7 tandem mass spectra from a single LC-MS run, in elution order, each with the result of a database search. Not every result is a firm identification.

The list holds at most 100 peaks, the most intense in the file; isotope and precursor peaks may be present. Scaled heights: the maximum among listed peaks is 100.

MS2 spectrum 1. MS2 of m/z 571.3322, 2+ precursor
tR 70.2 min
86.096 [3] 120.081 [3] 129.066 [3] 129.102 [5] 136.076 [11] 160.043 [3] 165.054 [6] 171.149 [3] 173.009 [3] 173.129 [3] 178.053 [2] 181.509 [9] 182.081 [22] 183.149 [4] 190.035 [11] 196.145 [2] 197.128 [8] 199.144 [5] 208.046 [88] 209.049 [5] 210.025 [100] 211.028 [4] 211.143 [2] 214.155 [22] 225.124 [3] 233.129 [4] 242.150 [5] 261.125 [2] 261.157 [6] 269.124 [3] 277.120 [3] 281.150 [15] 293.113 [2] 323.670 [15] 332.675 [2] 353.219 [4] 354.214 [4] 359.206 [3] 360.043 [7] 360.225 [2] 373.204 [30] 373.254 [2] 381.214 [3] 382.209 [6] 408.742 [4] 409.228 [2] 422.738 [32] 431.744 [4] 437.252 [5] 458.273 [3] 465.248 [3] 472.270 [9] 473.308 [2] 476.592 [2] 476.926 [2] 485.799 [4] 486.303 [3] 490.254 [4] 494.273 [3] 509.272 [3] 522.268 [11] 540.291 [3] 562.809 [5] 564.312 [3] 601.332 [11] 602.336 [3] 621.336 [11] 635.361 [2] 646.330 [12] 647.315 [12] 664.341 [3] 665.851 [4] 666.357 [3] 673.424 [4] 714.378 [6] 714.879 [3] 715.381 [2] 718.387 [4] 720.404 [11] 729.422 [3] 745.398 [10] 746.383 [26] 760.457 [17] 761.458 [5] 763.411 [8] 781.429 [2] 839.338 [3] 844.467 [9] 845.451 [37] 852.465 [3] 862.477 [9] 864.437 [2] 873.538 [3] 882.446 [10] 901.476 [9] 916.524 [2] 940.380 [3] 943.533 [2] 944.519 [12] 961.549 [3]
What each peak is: y2 +NK (261.157), y3 +V (360.225), y4 +L (473.308), y6 +SI (673.424), y7 +S (760.457), y8 +I (873.538), y9^2+ +P (485.799), b4 (269.124), b5 +I (382.209), y1-H2O (129.102), a5 (354.214), L/I immonium (86.096), y9^2+ isotope (486.303), y7 isotope (761.458)
Proposed sequence: GGGPISSILVNK (prob. 0.90)
Mods: none; Explained intensity: 8%; Cleavages seen: 7 of 11; Source protein: Monocarboxylate transporter 1 (SLC16A1, P53985)

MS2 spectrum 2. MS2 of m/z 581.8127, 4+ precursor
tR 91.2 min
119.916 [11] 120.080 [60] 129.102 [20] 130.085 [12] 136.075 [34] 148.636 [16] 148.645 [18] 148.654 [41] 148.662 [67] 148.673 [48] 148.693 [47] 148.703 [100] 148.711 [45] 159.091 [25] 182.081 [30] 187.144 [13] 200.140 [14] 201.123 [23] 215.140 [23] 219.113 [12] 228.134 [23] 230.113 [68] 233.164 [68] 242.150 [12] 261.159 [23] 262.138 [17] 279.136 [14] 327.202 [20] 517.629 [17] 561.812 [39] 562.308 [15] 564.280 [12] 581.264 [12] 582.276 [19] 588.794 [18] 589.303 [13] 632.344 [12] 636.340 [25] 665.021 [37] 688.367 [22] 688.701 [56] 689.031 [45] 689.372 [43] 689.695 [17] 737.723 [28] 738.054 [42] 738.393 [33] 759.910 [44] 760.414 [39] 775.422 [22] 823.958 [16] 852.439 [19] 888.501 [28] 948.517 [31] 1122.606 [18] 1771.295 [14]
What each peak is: y2 +DK (262.138), y7 (775.422), y8 +I (888.501), y10 +PH (1122.606), y10^2+ (561.812), y14^2+ (759.910), y15^2+ +K (823.958), y18^3+ +SMQ (665.021), y19^3+ +A (688.701), y20^3+ +F (737.723), b2 +IF (261.159), b19^3+ (688.367), y1-H2O (129.102), y1-NH3 (130.085), a2 (233.164), F immonium (120.080), y19^3+ isotope (689.031), y19^3+ 2nd isotope (689.372), y20^3+ isotope (738.054), y20^3+ 2nd isotope (738.393), y14^2+ isotope (760.414)
Proposed sequence: IFASMQKPEGLPHISDVVLDK (prob. 0.90)
Mods: none; Explained intensity: 43%; Cleavages seen: 9 of 20; Source protein: Eukaryotic translation initiation factor 4 gamma 1 (EIF4G1, Q04637)

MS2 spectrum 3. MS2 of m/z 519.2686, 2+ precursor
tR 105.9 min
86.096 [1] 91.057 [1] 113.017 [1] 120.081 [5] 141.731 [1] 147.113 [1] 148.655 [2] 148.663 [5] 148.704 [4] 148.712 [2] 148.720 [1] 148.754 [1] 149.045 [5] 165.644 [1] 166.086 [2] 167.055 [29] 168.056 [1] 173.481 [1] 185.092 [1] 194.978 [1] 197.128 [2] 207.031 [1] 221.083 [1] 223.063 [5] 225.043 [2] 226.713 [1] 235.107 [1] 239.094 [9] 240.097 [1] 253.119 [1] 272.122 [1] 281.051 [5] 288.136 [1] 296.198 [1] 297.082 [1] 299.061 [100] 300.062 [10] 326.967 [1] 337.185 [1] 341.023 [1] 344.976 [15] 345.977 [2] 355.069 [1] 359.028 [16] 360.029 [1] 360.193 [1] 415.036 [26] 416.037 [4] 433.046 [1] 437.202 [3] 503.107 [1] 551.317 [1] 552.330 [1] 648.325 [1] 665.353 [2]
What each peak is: y1 +F (166.086), y2 +S (253.119), y4 +PS (437.202), b2 +FS (235.107), b3-H2O (288.136), F immonium (120.081)
Proposed sequence: FSAPVVPSSF (prob. 0.70)

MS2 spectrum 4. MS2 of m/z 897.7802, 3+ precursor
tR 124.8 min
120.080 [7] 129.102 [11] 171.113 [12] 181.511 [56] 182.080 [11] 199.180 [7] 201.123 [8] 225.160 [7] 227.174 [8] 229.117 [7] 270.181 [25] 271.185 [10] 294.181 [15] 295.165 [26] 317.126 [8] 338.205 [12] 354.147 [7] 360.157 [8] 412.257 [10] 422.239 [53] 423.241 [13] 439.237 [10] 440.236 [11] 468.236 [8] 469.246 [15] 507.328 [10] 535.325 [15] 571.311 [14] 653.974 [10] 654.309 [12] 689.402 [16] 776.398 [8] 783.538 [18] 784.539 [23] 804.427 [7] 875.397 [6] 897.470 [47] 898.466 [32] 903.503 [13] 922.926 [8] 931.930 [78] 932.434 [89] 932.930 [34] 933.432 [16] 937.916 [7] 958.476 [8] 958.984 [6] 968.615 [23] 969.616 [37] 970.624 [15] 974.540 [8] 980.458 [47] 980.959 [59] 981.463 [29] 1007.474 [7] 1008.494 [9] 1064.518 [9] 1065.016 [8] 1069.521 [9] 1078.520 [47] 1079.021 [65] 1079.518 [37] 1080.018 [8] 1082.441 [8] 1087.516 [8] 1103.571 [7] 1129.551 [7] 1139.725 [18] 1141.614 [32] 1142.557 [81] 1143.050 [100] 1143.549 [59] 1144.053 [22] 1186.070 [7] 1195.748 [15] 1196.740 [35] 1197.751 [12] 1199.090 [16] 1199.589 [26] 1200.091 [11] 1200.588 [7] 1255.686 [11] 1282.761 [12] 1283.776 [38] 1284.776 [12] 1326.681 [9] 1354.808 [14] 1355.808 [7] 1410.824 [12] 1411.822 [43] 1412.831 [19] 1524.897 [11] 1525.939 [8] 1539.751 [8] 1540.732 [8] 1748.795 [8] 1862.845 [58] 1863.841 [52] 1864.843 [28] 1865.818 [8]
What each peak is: y1 +Y (182.080), y2 +L (295.165), b2 +DL (229.117), b3 +M (360.157), b9 (1069.521), b13 (1539.751), b16 +HAD (1862.845), b16^2+ (931.930), b17^2+ +P (980.458), b19^2+ +PV (1078.520), b20^2+ +Q (1142.557), b21^2+ +I (1199.090), b16-H2O^2+ (922.926), a2 (201.123), internal PPV (294.181), internal PPVQ (422.239), internal PPVQI (535.325), internal PPVQ isotope (423.241), b16^2+ isotope (932.434), b16^2+ 2nd isotope (932.930), b16^2+ 3rd isotope (933.432), b17^2+ isotope (980.959), b17^2+ 2nd isotope (981.463), b19^2+ isotope (1079.021), b19^2+ 2nd isotope (1079.518), b19^2+ 3rd isotope (1080.018), b20^2+ isotope (1143.050), b20^2+ 2nd isotope (1143.549), b20^2+ 3rd isotope (1144.053), b21^2+ isotope (1199.589), b21^2+ 2nd isotope (1200.091), b21^2+ 3rd isotope (1200.588), b16 isotope (1863.841), b16 2nd isotope (1864.843)
Proposed sequence: DLMLMSHLQDNIQHADPPVQILY (prob. 0.90)
Mods: none; Explained intensity: 55%; Cleavages seen: 10 of 22

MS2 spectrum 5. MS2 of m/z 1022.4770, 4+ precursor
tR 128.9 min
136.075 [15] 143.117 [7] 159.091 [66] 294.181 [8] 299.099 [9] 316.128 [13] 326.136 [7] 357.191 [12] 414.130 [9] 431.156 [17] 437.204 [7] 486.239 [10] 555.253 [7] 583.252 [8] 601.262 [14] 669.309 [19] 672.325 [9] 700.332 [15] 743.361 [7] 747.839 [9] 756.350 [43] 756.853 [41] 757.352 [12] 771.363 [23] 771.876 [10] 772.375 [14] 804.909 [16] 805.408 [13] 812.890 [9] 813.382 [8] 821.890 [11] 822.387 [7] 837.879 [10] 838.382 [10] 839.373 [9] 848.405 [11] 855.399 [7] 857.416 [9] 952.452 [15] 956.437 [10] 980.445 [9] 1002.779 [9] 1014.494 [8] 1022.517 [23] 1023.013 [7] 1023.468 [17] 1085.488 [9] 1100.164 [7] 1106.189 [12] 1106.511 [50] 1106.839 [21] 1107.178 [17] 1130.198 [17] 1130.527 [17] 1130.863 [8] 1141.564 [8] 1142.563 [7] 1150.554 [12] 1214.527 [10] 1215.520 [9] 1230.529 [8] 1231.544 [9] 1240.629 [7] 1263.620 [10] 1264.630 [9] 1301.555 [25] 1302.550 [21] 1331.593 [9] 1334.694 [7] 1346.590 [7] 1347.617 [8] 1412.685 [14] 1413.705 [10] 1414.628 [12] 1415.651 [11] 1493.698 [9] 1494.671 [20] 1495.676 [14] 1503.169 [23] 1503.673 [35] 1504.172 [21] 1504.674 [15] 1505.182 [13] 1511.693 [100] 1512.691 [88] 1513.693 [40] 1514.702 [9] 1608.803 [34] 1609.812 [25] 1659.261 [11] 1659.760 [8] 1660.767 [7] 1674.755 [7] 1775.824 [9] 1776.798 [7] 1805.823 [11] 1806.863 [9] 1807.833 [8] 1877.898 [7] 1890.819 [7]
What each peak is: y5 (669.309), y6 +W (855.399), y7 +T (956.437), y8 +E (1085.488), y9 +E (1214.527), y10 +S (1301.555), y11 +L (1414.628), y12 +P (1511.693), y12^2+ (756.350), y13 +Y (1674.755), y13^2+ (837.879), y14 +T (1775.824), y15 +D (1890.819), y25^2+ (1503.169), y28^3+ +PTL (1106.189), b3 +GLW (357.191), b4 +E (486.239), b5 +D (601.262), b6 +V (700.332), b7 +A (771.363), b17 (1807.833), y12-H2O (1493.698), y12-NH3 (1494.671), y12-NH3^2+ (747.839), b5-H2O (583.252), a2 (143.117), internal WE (316.128), internal WED (431.156), Y immonium (136.075), W immonium (159.091), y12^2+ isotope (756.853), y12^2+ 2nd isotope (757.352), y13^2+ isotope (838.382), y9 isotope (1215.520), y10 isotope (1302.550), y12-NH3 isotope (1495.676), y25^2+ isotope (1503.673), y25^2+ 2nd isotope (1504.172), y25^2+ 3rd isotope (1504.674), y12 isotope (1512.691), y12 2nd isotope (1513.693), y12 3rd isotope (1514.702)
Proposed sequence: GLWEDVAPTLPDGHFDGILYDTYPLSEETWHTHQF (prob. 0.99)
Mods: none; Explained intensity: 56%; Cleavages seen: 18 of 34; Source protein: Guanidinoacetate N-methyltransferase (GAMT, Q14353)

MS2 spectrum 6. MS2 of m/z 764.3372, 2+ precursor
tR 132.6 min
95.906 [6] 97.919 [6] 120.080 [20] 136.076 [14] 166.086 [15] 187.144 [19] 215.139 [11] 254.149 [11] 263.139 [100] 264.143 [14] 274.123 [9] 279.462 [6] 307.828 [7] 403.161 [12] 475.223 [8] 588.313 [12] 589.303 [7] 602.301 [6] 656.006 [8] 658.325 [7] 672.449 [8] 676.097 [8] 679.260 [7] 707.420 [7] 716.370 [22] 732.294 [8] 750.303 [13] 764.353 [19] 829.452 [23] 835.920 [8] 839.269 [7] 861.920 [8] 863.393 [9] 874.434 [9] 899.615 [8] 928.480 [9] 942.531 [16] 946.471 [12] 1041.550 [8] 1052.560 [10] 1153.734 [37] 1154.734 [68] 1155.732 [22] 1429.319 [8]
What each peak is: y1 +F (166.086), y2 +P (263.139), b6 (679.260), b7 +A (750.303), b8 +L (863.393), b7-H2O (732.294), F immonium (120.080), y2 isotope (264.143)
Proposed sequence: ADDTFEALC[+57.0215]IEPF (prob. 0.90)
Mods: carbamidomethylation on C9; Explained intensity: 28%; Cleavages seen: 5 of 12; Source protein: Elongin-B (ELOB, Q15370)

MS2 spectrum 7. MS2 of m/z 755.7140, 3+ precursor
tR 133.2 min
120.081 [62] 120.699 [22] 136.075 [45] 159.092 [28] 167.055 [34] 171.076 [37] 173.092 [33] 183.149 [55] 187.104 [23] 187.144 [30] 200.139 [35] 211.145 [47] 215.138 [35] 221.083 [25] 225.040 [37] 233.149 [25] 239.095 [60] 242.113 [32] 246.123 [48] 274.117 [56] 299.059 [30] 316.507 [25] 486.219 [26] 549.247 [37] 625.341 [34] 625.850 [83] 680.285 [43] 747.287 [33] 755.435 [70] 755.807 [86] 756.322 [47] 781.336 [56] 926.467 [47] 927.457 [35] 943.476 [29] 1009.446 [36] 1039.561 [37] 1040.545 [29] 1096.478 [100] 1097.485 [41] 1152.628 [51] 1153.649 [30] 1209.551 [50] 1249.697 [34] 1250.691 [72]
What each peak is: y4 (549.247), y5 +M (680.285), y6 +T (781.336), y8 +DL (1009.446), y9 +S (1096.478), y10 +I (1209.551), b2 +SW (274.117), b9 (943.476), a2 (246.123), W immonium (159.092), y9 isotope (1097.485)
Proposed sequence: SWISPTTGIIISDLTMEMNR (prob. 0.90)
Mods: none; Explained intensity: 27%; Cleavages seen: 8 of 19; Source protein: Ribonucleases P/MRP protein subunit POP1 (POP1, Q99575)

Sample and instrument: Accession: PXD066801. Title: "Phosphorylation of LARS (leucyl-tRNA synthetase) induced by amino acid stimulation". The specimen is from Homo sapiens. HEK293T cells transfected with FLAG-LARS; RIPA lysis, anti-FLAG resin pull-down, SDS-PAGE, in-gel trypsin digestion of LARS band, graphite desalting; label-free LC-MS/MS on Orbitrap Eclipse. Sample details: strain: HEK293T; material: cells; genotype: overexpression of FLAG-tagged LARS; extract: anti-FLAG affinity purification, in-gel digest of LARS band. The protease used was trypsin. Which instrument? Orbitrap Eclipse.